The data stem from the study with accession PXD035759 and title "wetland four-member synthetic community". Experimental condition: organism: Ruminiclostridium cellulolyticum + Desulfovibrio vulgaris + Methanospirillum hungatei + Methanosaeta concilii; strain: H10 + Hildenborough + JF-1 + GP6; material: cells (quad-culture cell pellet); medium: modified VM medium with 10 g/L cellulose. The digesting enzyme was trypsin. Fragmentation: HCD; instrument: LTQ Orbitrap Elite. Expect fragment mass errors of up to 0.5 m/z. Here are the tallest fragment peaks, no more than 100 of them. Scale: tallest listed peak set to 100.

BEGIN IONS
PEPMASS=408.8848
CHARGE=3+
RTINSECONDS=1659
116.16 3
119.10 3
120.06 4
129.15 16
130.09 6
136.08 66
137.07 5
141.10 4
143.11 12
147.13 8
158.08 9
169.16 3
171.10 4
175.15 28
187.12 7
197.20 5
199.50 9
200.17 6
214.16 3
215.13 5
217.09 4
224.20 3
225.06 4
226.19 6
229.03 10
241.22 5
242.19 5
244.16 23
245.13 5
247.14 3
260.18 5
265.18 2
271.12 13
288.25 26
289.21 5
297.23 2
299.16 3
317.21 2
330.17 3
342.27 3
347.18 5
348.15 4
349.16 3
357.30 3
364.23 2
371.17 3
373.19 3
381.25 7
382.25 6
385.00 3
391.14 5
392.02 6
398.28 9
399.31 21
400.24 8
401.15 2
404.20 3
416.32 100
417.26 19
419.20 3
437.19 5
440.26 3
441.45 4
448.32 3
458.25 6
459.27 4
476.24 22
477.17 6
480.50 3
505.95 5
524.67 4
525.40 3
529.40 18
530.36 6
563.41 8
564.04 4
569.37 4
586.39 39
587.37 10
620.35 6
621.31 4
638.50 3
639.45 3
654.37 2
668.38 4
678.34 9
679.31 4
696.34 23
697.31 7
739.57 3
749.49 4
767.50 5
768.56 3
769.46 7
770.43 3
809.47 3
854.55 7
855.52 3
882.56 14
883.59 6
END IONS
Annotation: 175.15 -> y1+ | 288.25 -> y2+ | 416.32 -> y3+ | 529.40 -> y4+ | 586.39 -> y5+ | 749.49 -> y6+ | 260.18 -> b2+ | 347.18 -> b3+ | 476.24 -> b4+ | 696.34 -> b6+ | 809.47 -> b7+ | 158.08 -> y1-NH3+ | 271.12 -> y2-NH3+ | 398.28 -> y3-H2O+ | 399.31 -> y3-NH3+ | 458.25 -> b4-H2O+ | 678.34 -> b6-H2O+ | 136.08 -> immonium Y | 400.24 -> y3-NH3+ isotope | 417.26 -> y3+ isotope | 477.17 -> b4+ isotope | 530.36 -> y4+ isotope | 587.37 -> y5+ isotope | 697.31 -> b6+ isotope
Peptide: KMSEYGIQLR
Est. probability: 99%
Other possibilities: none
PTMs: none | Monoisotopic mass: 1223.6332 Da | Precursor mass error: -0.5 ppm | Bonds covered: 8 of 9 | Protein: Small ribosomal subunit protein uS4 (rpsD, B8I807) | Organism: Ruminiclostridium cellulolyticum | Observed mass: 1223.633 Da | Residues the ladder does not order: K1-M2